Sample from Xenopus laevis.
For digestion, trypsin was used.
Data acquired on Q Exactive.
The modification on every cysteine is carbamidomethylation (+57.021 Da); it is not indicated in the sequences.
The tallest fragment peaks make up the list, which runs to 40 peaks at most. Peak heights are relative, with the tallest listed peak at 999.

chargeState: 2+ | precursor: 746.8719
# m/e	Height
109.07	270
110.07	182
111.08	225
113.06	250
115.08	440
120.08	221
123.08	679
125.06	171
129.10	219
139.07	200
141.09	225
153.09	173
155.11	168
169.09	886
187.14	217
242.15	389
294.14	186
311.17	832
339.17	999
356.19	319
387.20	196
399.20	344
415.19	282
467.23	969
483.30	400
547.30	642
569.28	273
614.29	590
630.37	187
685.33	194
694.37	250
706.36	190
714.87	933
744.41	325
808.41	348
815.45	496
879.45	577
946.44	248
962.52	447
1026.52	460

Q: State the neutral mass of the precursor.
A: Subtract 1.00728 from the m/z and multiply the result by 2: 1491.729 Da.

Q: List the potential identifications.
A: [-17.0265]-QNIQFANFPM[+15.9949]RK (secure)

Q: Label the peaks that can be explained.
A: [(120.08, "imm F"), (129.10, "y1-H2O"), (242.15, "internal IQ"), (311.17, "a3"), (339.17, "b3"), (356.19, "internal NIQ"), (467.23, "b4"), (483.30, "y4-CH4SO"), (547.30, "y4"), (569.28, "y9-NH3 2+"), (614.29, "b5"), (630.37, "y5-CH4SO"), (685.33, "b6"), (694.37, "y5"), (714.87, "p-CH4SO 2+"), (744.41, "y6-CH4SO"), (808.41, "y6"), (815.45, "y7-CH4SO"), (879.45, "y7"), (946.44, "b8"), (962.52, "y8-CH4SO"), (1026.52, "y8")]

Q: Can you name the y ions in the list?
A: y4, y5, y6, y7 and y8.

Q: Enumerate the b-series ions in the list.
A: b3, b4, b5, b6 and b8.

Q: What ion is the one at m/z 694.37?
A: For m/z 694.37, the assignment is y5: the last 5 residues (FPMRK), charge 1+.

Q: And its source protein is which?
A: Vitellogenin-A2 (P18709), residues 696 to 707 (shared; other genes: 1).